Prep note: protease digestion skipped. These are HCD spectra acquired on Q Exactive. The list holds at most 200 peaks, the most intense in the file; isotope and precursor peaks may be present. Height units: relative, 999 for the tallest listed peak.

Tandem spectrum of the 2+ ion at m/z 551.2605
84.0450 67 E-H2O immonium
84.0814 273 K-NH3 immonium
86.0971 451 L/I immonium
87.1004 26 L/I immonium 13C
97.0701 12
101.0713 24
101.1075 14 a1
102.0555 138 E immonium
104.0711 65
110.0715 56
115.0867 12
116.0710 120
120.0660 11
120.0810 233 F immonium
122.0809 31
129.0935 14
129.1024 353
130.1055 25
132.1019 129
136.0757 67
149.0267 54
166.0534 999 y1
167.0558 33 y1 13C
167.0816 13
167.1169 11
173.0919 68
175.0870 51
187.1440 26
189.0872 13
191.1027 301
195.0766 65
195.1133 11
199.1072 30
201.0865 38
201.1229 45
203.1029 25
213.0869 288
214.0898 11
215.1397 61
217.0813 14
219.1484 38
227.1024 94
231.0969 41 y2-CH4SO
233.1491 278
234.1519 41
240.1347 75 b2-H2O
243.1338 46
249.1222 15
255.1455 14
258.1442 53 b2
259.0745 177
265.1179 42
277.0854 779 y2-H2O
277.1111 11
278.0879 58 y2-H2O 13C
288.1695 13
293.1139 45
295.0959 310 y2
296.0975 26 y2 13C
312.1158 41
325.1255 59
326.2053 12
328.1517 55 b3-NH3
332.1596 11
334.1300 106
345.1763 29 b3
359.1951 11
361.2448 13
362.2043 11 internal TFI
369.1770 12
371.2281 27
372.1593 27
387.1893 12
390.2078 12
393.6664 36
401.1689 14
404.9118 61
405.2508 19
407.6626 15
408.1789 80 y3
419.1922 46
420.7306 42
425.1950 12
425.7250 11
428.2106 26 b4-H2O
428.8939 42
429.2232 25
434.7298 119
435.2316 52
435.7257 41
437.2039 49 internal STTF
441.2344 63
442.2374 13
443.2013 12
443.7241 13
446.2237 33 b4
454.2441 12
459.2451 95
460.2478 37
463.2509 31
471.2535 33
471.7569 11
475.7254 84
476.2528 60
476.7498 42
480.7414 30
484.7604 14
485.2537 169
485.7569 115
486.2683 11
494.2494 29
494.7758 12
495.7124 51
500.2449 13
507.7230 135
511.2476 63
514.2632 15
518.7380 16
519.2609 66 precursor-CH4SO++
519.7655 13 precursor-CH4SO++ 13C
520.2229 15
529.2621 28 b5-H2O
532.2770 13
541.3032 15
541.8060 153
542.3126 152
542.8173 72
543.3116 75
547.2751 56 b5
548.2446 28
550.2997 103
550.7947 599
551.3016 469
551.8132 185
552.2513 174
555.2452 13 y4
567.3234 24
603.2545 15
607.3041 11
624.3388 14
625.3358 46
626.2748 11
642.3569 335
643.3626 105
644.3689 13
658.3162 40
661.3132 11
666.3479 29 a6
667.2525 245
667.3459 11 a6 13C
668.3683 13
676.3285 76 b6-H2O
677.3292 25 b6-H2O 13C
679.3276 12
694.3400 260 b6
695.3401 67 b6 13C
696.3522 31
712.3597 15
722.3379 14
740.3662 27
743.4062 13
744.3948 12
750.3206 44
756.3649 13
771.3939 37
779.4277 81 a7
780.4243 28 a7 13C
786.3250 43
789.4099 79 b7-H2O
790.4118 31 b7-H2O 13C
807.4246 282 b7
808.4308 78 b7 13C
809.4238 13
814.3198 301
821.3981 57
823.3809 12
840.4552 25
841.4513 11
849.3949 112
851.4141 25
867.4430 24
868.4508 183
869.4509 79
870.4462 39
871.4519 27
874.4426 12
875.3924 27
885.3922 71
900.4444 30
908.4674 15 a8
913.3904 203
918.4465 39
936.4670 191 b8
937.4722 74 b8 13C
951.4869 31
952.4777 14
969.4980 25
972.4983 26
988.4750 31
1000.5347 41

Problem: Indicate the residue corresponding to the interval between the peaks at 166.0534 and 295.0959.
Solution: The two peaks differ by 129.0425; this matches glutamate (E), residue mass 129.0426.

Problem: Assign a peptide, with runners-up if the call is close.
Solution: KESTTFIEM(+15.99)
Confidence: 99%
Close rivals: none

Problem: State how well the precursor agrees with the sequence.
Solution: Computed m/z 551.2603, giving +0.4 ppm error.

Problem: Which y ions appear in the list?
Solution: y1, y2, y3 and y4.

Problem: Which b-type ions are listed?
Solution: b2, b3, b4, b5, b6, b7 and b8.

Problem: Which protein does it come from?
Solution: Phosphatidylinositol N-acetylglucosaminyltransferase subunit H (PIGH, Q14442), residues 108 to 116.